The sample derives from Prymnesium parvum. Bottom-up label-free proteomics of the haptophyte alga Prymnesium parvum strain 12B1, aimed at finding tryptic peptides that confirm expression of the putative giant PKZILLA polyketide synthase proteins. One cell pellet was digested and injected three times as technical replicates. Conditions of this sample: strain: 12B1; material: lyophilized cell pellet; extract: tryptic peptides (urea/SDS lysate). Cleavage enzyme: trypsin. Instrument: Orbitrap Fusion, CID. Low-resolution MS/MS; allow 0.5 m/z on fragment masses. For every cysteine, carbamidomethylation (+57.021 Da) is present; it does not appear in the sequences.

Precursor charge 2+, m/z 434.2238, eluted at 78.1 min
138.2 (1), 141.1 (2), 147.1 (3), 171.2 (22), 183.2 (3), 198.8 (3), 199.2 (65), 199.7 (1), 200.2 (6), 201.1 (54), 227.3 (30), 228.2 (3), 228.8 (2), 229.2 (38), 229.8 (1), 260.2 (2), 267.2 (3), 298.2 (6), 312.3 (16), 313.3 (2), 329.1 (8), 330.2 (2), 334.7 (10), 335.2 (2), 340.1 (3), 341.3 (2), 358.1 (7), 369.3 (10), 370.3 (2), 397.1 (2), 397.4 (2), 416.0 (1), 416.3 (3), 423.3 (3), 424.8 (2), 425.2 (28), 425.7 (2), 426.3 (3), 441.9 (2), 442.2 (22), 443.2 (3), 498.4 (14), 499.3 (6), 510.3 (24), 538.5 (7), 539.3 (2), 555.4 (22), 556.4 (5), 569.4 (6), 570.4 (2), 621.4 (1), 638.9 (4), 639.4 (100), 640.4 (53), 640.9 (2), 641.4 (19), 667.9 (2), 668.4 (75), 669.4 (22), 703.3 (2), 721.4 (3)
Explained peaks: 147.1 = y1 +K, 423.3 = y3 +YL, 510.3 = y4 +S, 639.4 = y5 +E, 229.2 = b2 +DL, 358.1 = b3 +E, 721.4 = b6 +SYL, 340.1 = b3-H2O, 201.1 = a2, 425.2 = precursor-H2O²⁺, 640.4 = y5 isotope
Hits:
  DLESYLK - very likely
Mods: none | Monoisotopic mass: 866.4385 Da | Protein: Eukaryotic translation initiation factor 4 gamma 2 (AB1Y20_001368, A0AB34K842) | Residues: 1177-1183 | Neutral mass: 866.433 Da